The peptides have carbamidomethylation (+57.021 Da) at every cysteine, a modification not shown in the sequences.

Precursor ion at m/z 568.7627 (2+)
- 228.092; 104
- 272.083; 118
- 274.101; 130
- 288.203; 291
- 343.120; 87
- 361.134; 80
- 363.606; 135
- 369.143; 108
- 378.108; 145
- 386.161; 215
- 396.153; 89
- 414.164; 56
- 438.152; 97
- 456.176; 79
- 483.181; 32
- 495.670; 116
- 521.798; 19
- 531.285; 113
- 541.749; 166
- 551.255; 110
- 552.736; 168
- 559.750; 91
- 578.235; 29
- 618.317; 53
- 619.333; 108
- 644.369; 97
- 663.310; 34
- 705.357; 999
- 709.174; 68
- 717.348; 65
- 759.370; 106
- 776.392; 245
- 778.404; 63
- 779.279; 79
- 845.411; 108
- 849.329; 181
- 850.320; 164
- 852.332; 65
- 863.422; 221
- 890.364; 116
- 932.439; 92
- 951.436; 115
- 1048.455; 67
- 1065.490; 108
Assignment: AN(+0.98)SSASSQDIR
Certainty: 70%
Also possible: anything else (confidence 30%)
Precursor neutral mass: 1135.511 Da
What each peak is: b3 (274.101); y2 (288.203); b4-H2O (343.120); b4 (361.134); b5-H2O (414.164); y4 (531.285); parent-H2O²⁺ (559.750); y5 (618.317); y6 (705.357); y7-NH3 (759.370); y7 (776.392); y8-H2O (845.411); b9 (849.329); y8 (863.422); y9-H2O (932.439); y10-NH3 (1048.455); y10 (1065.490)

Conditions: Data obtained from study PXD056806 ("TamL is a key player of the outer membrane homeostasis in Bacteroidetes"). The sample originates from Flavobacterium johnsoniae. Sample conditions: medium: CYE medium. Proteolytic enzyme: trypsin. Which instrument? timsTOF Pro.